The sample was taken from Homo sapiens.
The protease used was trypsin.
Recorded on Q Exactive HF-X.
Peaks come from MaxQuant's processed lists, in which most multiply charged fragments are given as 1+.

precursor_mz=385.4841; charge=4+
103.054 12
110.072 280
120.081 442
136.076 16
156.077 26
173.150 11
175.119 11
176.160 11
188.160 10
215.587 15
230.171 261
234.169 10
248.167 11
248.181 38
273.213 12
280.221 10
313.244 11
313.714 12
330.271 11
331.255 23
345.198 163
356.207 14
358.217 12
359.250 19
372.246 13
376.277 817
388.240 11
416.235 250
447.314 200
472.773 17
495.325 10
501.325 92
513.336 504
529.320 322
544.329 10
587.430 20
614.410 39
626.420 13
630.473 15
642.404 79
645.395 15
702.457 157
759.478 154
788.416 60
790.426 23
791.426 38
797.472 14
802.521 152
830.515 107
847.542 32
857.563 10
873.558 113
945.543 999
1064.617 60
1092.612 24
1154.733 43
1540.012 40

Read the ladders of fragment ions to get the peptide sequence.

For the precursor at m/z 385.4841 in charge state 4+, the neutral mass is 1537.907 Da.

The b series is read from the N-terminus and starts from a proton (1.007):
b1 587.430: +586.423 = K(+229.16) with the terminal +229.16
b2 702.457: +115.027 = D
b3 759.478: +57.021 = G
b4 830.515: +71.037 = A
b5 945.543: +115.028 = D
b6 1092.612: +147.069 = F
Going from the last b ion to the whole peptide (MH+ minus water): 428.29 = a gap that fits A + K(+229.16) (order open)

Putting the steps together: [TMT6plex]-K[TMT6plex]DGADF{428.29}. This is not a full sequence.

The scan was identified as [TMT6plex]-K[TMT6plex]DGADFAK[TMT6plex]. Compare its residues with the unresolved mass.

428.29 Da is AK[TMT6plex], whose residues add up to 428.295.
The whole peptide comes to 1537.907 Da, against 1537.907 measured.

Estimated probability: 0.99
Peak identities: 120.081: imm(F) | 230.171: whole tag | 359.250: y1-NH3 | 376.277: y1 | 447.314: y2 | 587.430: b1 | 702.457: b2 | 759.478: b3 | 802.521: a4 | 830.515: b4 | 945.543: b5 | 1064.617: a6 | 1092.612: b6